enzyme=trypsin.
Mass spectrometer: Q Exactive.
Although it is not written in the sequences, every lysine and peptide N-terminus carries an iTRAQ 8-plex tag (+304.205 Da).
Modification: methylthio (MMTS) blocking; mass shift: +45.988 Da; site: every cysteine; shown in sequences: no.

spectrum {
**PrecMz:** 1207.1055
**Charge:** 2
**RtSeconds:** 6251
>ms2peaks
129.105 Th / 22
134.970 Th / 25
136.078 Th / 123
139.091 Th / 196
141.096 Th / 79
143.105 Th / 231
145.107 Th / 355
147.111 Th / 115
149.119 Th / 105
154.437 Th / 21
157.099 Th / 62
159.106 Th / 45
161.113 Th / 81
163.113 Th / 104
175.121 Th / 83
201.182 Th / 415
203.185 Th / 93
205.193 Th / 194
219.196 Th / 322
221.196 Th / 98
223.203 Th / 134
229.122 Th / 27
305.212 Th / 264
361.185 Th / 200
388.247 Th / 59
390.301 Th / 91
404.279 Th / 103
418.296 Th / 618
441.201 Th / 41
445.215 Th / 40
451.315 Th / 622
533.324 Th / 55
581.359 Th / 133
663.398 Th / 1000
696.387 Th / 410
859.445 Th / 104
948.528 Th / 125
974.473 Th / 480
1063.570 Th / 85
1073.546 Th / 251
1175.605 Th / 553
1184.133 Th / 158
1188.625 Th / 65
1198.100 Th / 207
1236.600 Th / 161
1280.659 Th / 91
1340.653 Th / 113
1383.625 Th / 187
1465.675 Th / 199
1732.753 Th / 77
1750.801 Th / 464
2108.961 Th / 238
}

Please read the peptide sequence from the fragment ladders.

The neutral mass calculated from the precursor m/z 1207.1055 and charge 2+ is 2412.196 Da.

From the C-terminus, the y series, with water plus one proton (19.018) as its origin:
y1 451.315: +432.297 = K(+304.21)
y3 663.398: +212.083 = a mass that would fit D + P
y? 948.528: +285.130 = a mass that would fit E + R, or V + W
y? 1063.570: +115.042 = D
Final y -> MH+: 1349.63 = residues left unassigned

Reading the b ions from the N-terminus, with a proton (1.007) as the start:
b1 418.296: +417.289 = L/I with the terminal +304.21
b2 581.359: +163.063 = Y
b3 696.387: +115.028 = D
b4 859.445: +163.058 = Y
b5 974.473: +115.028 = D
b6 1073.546: +99.073 = V
b7 1236.600: +163.054 = Y
b9 1465.675: +229.075 = a mass that would fit D + N
b? 1750.801: +285.126 = a mass that would fit E + R
Gap from the last b ion to MH+ - H2O: 644.39 = residues left unassigned

Between the cleavages of b 1236.600 and y 1063.570, by the precursor mass: 114.04 = N

So far the sequence reads LYDYDVYND<gap 285.126><gap 212.083>K, with masses in place of the unread parts. L = Leu or Ile.

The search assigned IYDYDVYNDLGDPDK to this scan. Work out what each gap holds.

285.126 Da is LGD, whose residues add up to 285.132.
212.083 Da is PD, whose residues add up to 212.080.
The peptide's calculated mass is 2412.195 Da.

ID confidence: very strong
Fragment matches:
136.078 imm(Y)
305.212 tag ion
390.301 a1
418.296 b1
451.315 y1
581.359 b2
663.398 y3
696.387 b3
859.445 b4
948.528 y6
974.473 b5
1063.570 y7
1073.546 b6
1198.100 prec-H2O^2+
1236.600 b7
1340.653 y9
1465.675 b9
1750.801 b12